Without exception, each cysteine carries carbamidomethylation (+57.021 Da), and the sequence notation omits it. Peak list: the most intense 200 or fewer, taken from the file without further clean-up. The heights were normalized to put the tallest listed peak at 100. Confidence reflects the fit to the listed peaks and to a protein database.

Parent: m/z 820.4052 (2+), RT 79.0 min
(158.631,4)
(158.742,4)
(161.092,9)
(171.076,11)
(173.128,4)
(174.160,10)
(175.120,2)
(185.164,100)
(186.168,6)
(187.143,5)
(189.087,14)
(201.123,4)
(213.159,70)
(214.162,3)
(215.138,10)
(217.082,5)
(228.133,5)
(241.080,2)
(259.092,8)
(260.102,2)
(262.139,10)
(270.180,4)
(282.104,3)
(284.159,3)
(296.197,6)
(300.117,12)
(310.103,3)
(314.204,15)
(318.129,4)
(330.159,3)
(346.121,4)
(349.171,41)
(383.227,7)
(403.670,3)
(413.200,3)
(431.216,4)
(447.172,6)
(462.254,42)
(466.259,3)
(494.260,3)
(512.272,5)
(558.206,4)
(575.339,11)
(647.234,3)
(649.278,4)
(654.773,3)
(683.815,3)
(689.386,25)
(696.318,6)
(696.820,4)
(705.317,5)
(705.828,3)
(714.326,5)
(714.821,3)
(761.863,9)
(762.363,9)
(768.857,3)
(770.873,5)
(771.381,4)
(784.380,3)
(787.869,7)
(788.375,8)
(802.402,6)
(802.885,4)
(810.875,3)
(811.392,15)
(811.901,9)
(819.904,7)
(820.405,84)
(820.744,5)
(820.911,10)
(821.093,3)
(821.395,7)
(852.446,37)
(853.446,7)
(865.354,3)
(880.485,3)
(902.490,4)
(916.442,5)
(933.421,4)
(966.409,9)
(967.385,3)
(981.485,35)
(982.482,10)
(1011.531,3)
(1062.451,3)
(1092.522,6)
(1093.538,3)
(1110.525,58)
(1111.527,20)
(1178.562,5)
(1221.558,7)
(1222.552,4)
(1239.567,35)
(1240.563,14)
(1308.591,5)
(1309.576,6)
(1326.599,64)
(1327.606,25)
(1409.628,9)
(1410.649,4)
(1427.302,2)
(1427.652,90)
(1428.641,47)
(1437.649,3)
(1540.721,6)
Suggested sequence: VLTSEEEYNILSDK
Match confidence: 99%
Runners-up: none in contention
Modified residues: none
Bonds covered: 12 of 13
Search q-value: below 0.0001
Protein match: Niban apoptosis regulator 1 (Niban1, G3H9S0)
Residues: 125-138
Species: Cricetulus griseus
Order not fixed by the main ion series: D13-K14
Marked peaks: 161.092 (int(TS-CO)) | 171.076 (int(TS-H2O)) | 173.128 (int(LS-CO)) | 185.164 (a2+) | 186.168 (a2+ 13C) | 187.143 (int(LT-CO)) | 189.087 (int(TS)) | 201.123 (int(LS)) | 213.159 (b2+) | 214.162 (b2+ 13C) | 215.138 (int(LT)) | 217.082 (int(SE)) | 228.133 (int(NI)) | 241.080 (int(EE-H2O)) | 259.092 (int(EE)) | 262.139 (y2+) | 296.197 (b3-H2O+) | 300.117 (int(TSE-H2O)) | 314.204 (b3+) | 318.129 (int(TSE)) | 346.121 (int(SEE)) | 349.171 (y3+) | 383.227 (b4-H2O+) | 447.172 (int(TSEE)) | 462.254 (y4+) | 512.272 (b5-H2O+) | 575.339 (y5+) | 689.386 (y6+) | 705.317 (y12-H2O++) | 714.326 (y12++) | 761.863 (y13-H2O++) | 762.363 (y13-H2O++ 13C) | 770.873 (y13++) | 771.381 (y13++ 13C) | 788.375 (b7+) | 811.392 (precursor-H2O++) | 811.901 (precursor-H2O++ 13C) | 820.405 (precursor++) | 820.911 (precursor++ 13C) | 852.446 (y7+) | 853.446 (y7+ 13C) | 933.421 (b8-H2O+) | 981.485 (y8+) | 982.482 (y8+ 13C) | 1092.522 (y9-H2O+) | 1110.525 (y9+) | 1111.527 (y9+ 13C) | 1178.562 (b10+) | 1221.558 (y10-H2O+) | 1222.552 (y10-H2O+ 13C) | 1239.567 (y10+) | 1240.563 (y10+ 13C) | 1308.591 (y11-H2O+) | 1309.576 (y11-NH3+) | 1326.599 (y11+) | 1327.606 (y11+ 13C) | 1409.628 (y12-H2O+) | 1427.652 (y12+) | 1540.721 (y13+)

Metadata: This sample is of Cricetulus griseus origin. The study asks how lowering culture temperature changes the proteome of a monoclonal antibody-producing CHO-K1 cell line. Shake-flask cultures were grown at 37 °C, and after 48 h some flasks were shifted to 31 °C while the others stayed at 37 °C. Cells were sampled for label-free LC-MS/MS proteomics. Experimental condition: strain: CHO-K1 (monoclonal antibody producing); material: cells; medium: SFM-II; treatment: temperature shift to 31 °C. Protease: trypsin. Which instrument and fragmentation? Orbitrap Eclipse and HCD.